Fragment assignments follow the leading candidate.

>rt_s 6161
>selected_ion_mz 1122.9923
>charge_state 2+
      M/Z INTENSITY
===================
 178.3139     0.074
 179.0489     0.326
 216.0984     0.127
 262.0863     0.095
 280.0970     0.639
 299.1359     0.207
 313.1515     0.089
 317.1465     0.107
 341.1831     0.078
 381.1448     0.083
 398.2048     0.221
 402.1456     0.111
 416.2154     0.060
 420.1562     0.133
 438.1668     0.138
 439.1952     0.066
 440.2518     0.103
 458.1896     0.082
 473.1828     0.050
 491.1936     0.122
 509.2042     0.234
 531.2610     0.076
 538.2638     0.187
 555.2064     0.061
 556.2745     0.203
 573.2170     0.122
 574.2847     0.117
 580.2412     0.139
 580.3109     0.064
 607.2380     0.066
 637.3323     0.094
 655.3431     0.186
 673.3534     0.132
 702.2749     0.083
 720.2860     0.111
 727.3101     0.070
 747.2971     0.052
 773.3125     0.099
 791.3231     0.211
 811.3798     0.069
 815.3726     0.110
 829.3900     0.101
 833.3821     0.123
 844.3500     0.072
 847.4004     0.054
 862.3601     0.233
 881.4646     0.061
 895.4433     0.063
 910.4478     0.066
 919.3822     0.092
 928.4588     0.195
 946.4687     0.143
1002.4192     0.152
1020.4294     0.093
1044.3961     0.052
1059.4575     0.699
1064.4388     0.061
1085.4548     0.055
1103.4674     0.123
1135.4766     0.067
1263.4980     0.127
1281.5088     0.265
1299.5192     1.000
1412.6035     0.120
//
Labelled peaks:
mz,ion
179.0489,y1 +C(+57.02)
280.0970,y2 +T
381.1448,y3 +T
438.1668,y4 +G
509.2042,y5 +A
580.2412,y6 +A
727.3101,y7 +F
1044.3961,y10 +SDD
1299.5192,y13 +PSA
1412.6035,y14 +L
216.0984,b2 +SQ
317.1465,b3 +T
416.2154,b4 +V
574.2847,b6 +SA
673.3534,b7 +V
833.3821,b8 +C(+57.02)
946.4687,b9 +L
262.0863,y2-H2O
420.1562,y4-H2O
491.1936,y5-H2O
1281.5088,y13-H2O
299.1359,b3-H2O
398.2048,b4-H2O
556.2745,b6-H2O
655.3431,b7-H2O
815.3726,b8-H2O
928.4588,b9-H2O
458.1896,int. PSASD
573.2170,int. PSASDD
Candidate peptides:
- SQTVSAVC(+57.02)LPSASDDFAAGTTC(+57.02) | 99%
Elemental formula: C91H145N25O37S2
Share of listed intensity explained: 59%
Bonds covered: 15 of 21
Source protein: Chymotrypsinogen A (P00766)
Measured neutral mass: 2243.970 Da
Cleavage: one end was not made by the enzyme

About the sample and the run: Sampled organism(s): Homo sapiens. The protein sample was treated with chymotrypsin for digestion. The spectra were recorded with HCD fragmentation.